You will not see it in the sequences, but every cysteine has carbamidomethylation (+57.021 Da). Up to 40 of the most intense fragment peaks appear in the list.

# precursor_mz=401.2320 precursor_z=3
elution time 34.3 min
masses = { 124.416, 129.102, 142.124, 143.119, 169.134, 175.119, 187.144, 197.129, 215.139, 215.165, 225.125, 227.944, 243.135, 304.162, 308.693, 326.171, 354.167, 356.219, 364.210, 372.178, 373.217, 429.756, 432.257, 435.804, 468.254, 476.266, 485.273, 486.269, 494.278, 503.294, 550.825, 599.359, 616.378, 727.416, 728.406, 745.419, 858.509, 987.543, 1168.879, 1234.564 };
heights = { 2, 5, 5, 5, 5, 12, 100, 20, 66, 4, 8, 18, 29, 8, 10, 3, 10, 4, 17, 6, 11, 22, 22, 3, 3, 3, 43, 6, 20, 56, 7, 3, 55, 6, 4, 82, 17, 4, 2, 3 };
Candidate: TLEIELAKER [0.99]
Formula: C52H92N14O18
Calculated monoisotopic mass: 1200.6714 Da
Backbone bonds with an ion: 9 of 9
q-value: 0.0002
Source protein: Plasmalemma vesicle-associated protein isoform X1 (Plvap, A0AAX6QDD2)
Residues: 167-176
Order not fixed by the main ion series: none
Labelled peaks:
- y1, 175.119
- a2, 187.144
- b2-H2O, 197.129
- b2, 215.139
- internal-LE-H2O, 225.125
- internal-LE, 243.135
- y2, 304.162
- y5 2+, 308.693
- b3-H2O, 326.171
- internal-EIE-H2O, 354.167
- internal-LEI, 356.219
- y6-H2O 2+, 364.210
- internal-EIE, 372.178
- y6 2+, 373.217
- y7 2+, 429.756
- y3, 432.257
- y8-H2O 2+, 485.273
- y4-NH3, 486.269
- y8 2+, 494.278
- y4, 503.294
- y9 2+, 550.825
- y5, 616.378
- y6-H2O, 727.416
- y6, 745.419
- y7, 858.509
- y8, 987.543

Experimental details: The study's record names Mus musculus and Heterocephalus glaber. The study asks how naked mole-rat hearts handle glycogen under anoxia and whether amylase protein is present in naked mole-rat and mouse organs. Heart, liver and brain homogenates from both species were separated by SDS-PAGE, and bands in the expected amylase size ranges were excised and analysed by proteomics to verify amylase. Recorded for this sample: extract: in-gel tryptic digest. Digestion of the proteins employed trypsin. MS2 spectra: HCD, acquired on Orbitrap Exploris 480.